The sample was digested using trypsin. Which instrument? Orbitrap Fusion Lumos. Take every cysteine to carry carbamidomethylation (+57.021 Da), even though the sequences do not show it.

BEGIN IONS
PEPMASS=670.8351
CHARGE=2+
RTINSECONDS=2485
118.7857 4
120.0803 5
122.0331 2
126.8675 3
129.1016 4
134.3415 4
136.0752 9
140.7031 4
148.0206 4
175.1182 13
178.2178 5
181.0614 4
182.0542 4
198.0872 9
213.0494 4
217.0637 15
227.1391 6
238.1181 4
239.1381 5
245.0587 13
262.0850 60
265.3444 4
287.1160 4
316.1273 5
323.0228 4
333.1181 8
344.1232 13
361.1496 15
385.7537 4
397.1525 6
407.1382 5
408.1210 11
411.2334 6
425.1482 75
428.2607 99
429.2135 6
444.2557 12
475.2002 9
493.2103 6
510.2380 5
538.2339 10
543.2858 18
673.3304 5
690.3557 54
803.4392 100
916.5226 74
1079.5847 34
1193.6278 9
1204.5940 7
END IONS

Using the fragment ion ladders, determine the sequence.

For the precursor at m/z 670.8351 in charge state 2+, the neutral mass is 1339.656 Da.

y series, C-terminal end first, starting from the mass of water plus a proton (19.018):
y1 175.1182: +156.1004 = R
y 428.2607: +253.1425 = possibly P + R (order not shown)
y 543.2858: +115.0251 = D
y 690.3557: +147.0699 = F
y 803.4392: +113.0835 = L/I
y 916.5226: +113.0834 = L/I
y 1079.5847: +163.0621 = Y
y 1193.6278: +114.0431 = N
The gap from the last y ion to the whole peptide (MH+) is 147.04, which corresponds to M(+15.99)

b series, read from the N-terminus, starting from a proton (1.007):
b2 262.0850: +261.0777 = possibly C(+57.02) + T, or M(+15.99) + N (order not shown)
b3 425.1482: +163.0632 = Y
b4 538.2339: +113.0857 = L/I

That gives M[+15.9949]NYLLFD{253.1425}R; these steps do not settle the rest. Any L could be I.

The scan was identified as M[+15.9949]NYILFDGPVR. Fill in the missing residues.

253.1425: GPV, 253.143 by calculation
The peptide's calculated mass is 1339.659 Da.

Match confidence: 99%
Fragment assignments: {"y1": 175.12, "y4": 428.26, "y5": 543.29, "y6": 690.36, "y7": 803.44, "y8": 916.52, "y9": 1079.58, "y10": 1193.63, "b2": 262.09, "b3": 425.15, "b4": 538.23, "y4-NH3": 411.23, "y6-NH3": 673.33, "b2-CH4SO": 198.09, "b2-NH3": 245.06, "b3-CH4SO": 361.15, "b3-H2O": 407.14, "b3-NH3": 408.12, "a3": 397.15, "a4": 510.24, "Imm-F": 120.08, "Imm-Y": 136.08}